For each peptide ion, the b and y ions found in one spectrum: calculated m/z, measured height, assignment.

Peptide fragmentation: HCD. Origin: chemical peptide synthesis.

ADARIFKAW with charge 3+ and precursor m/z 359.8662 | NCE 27
187.071   10 b2
205.097   46 y1
207.608   1 b4 2+
276.134   30 y2
401.732   22 b7 2+
404.229   6 y3
410.745   7 y6 2+
414.210   2 b4
437.251   2 b8 2+
446.264   74 y7 2+
503.777   100 y8 2+
527.294   1 b5
551.298   3 y4
664.382   2 y5
674.362   2 b6
802.457   29 b7

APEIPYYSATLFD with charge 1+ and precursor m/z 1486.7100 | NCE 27
169.097   1 b2
298.140   10 b3
411.224   19 b4
508.277   6 b5
566.282   1 y5
671.340   20 b6
816.377   8 y7
834.403   44 b7
921.435   23 b8
992.472   28 b9
1076.494   100 y9
1093.520   35 b10
1189.578   13 y10
1206.604   45 b11
1318.620   1 y11
1353.672   30 b12
1415.673   3 y12

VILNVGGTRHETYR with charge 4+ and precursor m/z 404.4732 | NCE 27
175.119   4 y1
213.160   12 b2
326.244   2 b3
338.182   1 y2
359.513   3 y9 3+
392.535   2 y10 3+
439.230   5 y3
440.287   3 b4
468.244   6 y12 3+
481.744   3 y7 2+
510.254   23 y8 2+
538.765   100 y9 2+
568.273   2 y4
588.299   71 y10 2+
645.321   85 y11 2+
701.863   17 y12 2+
705.331   3 y5

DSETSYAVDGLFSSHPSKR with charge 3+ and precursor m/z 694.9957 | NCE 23
175.119   3 y1
203.066   13 b2
332.109   11 b3
433.157   13 b4
473.249   2 y8 2+
487.299   3 y4
520.189   5 b5
558.301   9 y10 2+
615.815   24 y11 2+
665.349   34 y12 2+
700.868   75 y13 2+
754.289   3 b7
782.399   64 y14 2+
798.422   2 y7
825.915   92 y15 2+
853.357   2 b8
876.439   100 y16 2+
940.961   23 y17 2+
945.490   2 y8

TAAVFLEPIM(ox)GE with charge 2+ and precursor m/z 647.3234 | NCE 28
148.060   13 y1
173.092   15 b2
205.082   23 y2
244.129   37 b3
343.198   19 b4
352.117   39 y3
465.201   4 y4
490.266   10 b5
562.254   100 y5
603.350   10 b6
691.297   16 y6
732.393   12 b7
804.381   5 y7
829.445   3 b8
942.529   5 b9
951.449   8 y8
1050.518   2 y9
1089.565   2 b10

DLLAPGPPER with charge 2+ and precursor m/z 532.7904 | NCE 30
175.119   2 y1
229.118   35 b2
326.674   24 y6 2+
342.202   38 b3
362.193   4 y7 2+
413.239   8 b4
498.267   4 y4
555.289   5 y5
652.341   100 y6
723.378   21 y7
836.462   9 y8

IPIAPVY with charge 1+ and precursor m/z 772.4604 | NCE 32
211.144   45 b2
281.150   14 y2
324.228   26 b3
378.202   100 y3
395.265   62 b4
449.239   42 y4
492.318   9 b5
591.386   10 b6
659.376   18 y6

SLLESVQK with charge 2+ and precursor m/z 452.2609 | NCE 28
147.113   2 y1
201.123   33 b2
275.171   8 y2
314.207   3 b3
352.203   4 y6 2+
374.240   3 y3
408.745   1 y7 2+
443.250   4 b4
461.272   16 y4
590.314   31 y5
703.398   100 y6
816.483   3 y7